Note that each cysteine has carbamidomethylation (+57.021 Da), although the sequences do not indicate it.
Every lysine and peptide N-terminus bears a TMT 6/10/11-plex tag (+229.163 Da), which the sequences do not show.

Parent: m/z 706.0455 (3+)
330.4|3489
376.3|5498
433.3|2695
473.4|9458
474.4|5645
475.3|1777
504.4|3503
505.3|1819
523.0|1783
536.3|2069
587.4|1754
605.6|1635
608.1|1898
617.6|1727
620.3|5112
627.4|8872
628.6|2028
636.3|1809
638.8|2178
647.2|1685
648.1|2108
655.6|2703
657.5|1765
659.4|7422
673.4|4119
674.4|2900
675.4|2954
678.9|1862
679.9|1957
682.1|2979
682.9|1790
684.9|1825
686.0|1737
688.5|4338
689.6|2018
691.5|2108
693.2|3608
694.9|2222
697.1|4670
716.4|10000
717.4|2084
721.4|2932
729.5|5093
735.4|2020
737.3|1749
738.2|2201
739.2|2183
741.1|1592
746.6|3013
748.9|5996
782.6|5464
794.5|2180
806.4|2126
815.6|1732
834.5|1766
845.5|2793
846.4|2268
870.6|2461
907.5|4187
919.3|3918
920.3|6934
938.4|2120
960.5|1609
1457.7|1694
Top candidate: not identified
Measured neutral mass: 2115.115 Da

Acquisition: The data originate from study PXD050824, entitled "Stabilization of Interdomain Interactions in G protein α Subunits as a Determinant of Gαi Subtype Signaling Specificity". The sample analysed here came from Homo sapiens. Protease: trypsin. Run on Orbitrap Fusion, fragmented with CID. Fragment m/z values are accurate only to about 0.5.